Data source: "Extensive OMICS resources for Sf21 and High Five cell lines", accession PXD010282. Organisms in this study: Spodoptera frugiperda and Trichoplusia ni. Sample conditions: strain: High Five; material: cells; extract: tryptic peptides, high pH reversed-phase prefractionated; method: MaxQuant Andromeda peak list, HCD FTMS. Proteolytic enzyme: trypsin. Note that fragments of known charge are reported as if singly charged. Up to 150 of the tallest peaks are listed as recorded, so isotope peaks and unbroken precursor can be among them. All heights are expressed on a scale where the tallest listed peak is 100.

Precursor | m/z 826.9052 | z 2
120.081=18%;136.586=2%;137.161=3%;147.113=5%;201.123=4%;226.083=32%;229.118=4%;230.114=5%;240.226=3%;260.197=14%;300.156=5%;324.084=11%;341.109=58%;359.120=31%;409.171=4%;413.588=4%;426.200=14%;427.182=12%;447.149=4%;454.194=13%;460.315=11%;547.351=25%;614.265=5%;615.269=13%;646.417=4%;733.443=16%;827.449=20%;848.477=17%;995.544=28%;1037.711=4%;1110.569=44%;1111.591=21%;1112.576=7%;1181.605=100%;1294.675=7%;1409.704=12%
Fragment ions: 147.113: y1 +K; 260.197: y2 +L; 460.315: y4 +SI; 547.351: y5 +S; 646.417: y6 +V; 733.443: y7 +S; 848.477: y8 +D; 995.544: y9 +F; 1110.569: y10 +D; 1181.605: y11 +A; 1294.675: y12 +L; 1409.704: y13 +D; 359.120: b3 +END; 226.083: b2-H2O; 341.109: b3-H2O; 454.194: b4-H2O; 201.123: int(SI); 229.118: int(DL); 300.156: int(DLA); 120.081: imm. F
Shortlist:
1) ENDLADFDSVSSILK, 99%
Formula: C71H113N17O28
Share of listed intensity explained: 78%
Order taken from the database: E1-N2, S12-I13